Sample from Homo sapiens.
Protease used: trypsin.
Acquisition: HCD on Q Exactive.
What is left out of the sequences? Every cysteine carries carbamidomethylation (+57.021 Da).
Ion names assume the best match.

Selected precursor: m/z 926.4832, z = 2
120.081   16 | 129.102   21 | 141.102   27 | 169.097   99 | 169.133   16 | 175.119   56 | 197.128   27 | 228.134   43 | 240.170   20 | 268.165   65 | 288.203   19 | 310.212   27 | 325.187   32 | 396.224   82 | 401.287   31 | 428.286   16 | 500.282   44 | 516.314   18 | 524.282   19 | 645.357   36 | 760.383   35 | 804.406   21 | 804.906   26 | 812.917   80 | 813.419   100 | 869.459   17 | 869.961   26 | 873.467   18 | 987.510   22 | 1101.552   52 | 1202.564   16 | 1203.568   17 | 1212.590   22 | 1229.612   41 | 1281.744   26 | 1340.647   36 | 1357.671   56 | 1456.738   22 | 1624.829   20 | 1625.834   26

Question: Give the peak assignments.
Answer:
- PA-CO internal, 141.102
- PA internal, 169.097
- y1, 175.119
- b2, 228.134
- PAV internal, 268.165
- y2, 288.203
- b3, 325.187
- b4, 396.224
- y3, 401.287
- y4, 516.314
- PAVQQ internal, 524.282
- y5, 645.357
- y6, 760.383
- y14-NH3 2+, 804.406
- y14-NH3 2+ 13C, 804.906
- y14 2+, 812.917
- y14 2+ 13C, 813.419
- y15 2+, 869.459
- y15 2+ 13C, 869.961
- y7, 873.467
- y8, 987.510
- y9, 1101.552
- y10-NH3, 1212.590
- y10, 1229.612
- y11-NH3, 1340.647
- y11, 1357.671
- y12, 1456.738
- y14, 1624.829
- y14 13C, 1625.834

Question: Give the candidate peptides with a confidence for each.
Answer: (carb)-ALPAVQQNNLDEDLIR (85%)